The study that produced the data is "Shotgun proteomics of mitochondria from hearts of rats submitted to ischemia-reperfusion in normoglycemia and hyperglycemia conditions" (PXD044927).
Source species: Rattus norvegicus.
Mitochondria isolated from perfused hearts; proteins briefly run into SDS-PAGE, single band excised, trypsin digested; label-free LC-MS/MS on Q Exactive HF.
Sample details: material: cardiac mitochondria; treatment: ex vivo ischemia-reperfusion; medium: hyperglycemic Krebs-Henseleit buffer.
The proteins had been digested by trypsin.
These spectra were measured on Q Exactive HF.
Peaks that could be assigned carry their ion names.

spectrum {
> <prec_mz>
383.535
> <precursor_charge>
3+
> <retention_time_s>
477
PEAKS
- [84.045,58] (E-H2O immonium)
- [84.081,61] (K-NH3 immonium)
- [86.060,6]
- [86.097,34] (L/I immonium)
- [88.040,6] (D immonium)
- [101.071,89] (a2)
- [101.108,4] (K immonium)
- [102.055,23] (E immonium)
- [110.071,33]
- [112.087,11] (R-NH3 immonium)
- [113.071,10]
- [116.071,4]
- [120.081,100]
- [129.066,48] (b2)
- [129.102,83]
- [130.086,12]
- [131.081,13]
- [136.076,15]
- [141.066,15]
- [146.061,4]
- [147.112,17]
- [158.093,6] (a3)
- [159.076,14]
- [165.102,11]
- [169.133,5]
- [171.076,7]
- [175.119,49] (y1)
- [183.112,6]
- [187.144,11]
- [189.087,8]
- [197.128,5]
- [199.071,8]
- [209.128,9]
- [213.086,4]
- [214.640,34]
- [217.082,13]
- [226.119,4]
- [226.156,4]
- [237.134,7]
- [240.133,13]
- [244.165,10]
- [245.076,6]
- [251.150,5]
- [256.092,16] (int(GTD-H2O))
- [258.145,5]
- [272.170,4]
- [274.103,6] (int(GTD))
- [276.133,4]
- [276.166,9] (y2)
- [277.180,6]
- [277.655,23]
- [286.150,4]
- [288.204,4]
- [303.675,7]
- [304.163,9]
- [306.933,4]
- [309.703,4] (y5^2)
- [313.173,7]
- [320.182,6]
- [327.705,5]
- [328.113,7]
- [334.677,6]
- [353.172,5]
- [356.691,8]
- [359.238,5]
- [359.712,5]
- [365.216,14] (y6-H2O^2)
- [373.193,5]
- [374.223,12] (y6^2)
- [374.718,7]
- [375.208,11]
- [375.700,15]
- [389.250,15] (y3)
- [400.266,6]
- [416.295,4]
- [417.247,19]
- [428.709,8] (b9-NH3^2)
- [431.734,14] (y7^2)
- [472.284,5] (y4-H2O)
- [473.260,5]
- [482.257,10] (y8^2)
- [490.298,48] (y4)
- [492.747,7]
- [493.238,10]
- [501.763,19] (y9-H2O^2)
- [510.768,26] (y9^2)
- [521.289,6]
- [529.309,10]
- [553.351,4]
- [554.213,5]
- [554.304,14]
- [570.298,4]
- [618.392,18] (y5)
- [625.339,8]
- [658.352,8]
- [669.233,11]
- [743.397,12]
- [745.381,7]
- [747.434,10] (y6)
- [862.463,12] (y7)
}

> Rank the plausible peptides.
GAGTDEKTLTR
Match confidence: 0.99
Next best: none in contention

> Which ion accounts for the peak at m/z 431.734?
That's y7^2 at m/z 431.734, in other words the last 7 residues (DEKTLTR), charge 2+.